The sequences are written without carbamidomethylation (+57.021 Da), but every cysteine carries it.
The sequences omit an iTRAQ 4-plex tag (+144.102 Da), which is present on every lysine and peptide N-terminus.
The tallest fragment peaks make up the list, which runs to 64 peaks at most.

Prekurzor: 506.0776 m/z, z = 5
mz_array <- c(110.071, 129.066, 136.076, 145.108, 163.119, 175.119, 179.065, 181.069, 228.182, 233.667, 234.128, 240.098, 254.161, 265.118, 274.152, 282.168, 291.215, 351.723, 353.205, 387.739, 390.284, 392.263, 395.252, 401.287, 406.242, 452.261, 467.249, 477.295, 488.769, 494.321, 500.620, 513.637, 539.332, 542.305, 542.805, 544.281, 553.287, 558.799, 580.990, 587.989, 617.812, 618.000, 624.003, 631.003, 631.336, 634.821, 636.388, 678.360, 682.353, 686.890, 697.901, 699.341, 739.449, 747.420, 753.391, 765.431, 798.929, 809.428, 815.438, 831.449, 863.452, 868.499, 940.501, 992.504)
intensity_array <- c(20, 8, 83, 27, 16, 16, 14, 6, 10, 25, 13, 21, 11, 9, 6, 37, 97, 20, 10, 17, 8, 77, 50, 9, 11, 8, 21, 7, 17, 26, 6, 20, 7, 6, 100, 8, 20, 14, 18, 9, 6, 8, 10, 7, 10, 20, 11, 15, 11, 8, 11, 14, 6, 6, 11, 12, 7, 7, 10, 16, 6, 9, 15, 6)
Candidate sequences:
- HLVYESDKNKDEMLTK (very high)
Explained intensity: 47%
Bonds covered: 10 of 15
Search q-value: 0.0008
Protein's organism: Mus musculus
Measured neutral mass: 2525.352 Da
Residues whose order the peaks leave open: S6-D7, K8-D11, M13-L14
Assignments:
110.071,Imm-H
136.076,Imm-Y
145.108,tag ion
282.168,b1
291.215,y1
392.263,y2
395.252,b2
494.321,b3
513.637,y9+++
580.990,y11+++
587.989,b11+++
624.003,y12+++
631.003,b12+++
631.336,b12+++ isotope
636.388,y4
678.360,y13+++
747.420,y5-H2O
765.431,y5

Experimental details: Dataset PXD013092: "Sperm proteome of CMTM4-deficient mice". The sample was sourced from Mus musculus. Experimental condition: material: sperm; itraq mix: Cmtm4 knockout and wild type. enzyme=trypsin. Note that the instrument was Q Exactive.